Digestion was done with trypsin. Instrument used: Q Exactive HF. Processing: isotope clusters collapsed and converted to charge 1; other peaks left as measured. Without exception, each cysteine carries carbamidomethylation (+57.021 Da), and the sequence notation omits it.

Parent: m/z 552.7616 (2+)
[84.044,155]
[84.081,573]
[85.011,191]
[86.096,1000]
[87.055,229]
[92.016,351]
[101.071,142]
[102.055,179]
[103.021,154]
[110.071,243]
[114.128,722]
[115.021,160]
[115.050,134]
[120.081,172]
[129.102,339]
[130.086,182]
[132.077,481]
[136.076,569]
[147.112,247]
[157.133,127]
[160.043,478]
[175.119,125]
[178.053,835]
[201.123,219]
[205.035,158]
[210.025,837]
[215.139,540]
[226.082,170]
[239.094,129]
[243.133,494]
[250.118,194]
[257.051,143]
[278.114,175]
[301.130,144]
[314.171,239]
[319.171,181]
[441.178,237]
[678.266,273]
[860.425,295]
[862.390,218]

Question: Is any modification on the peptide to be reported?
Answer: Modifications to report: none.

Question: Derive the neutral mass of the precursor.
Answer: 1103.509 Da, from (m/z − 1.00728) × 2.

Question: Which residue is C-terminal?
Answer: Arginine, i.e. R.

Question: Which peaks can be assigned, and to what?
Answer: E-H2O immonium = 84.044, L/I immonium = 86.096, E immonium = 102.055, y(1)+ = 175.119, a(2)+ = 215.139, b(2)+ = 243.133, b(3)+ = 314.171, y(3)+ = 319.171, y(6)+ = 678.266, y(8)+ = 862.390

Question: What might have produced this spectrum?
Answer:
1. LEAIEDDSGR, 0.99

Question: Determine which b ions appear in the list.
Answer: b2 and b3.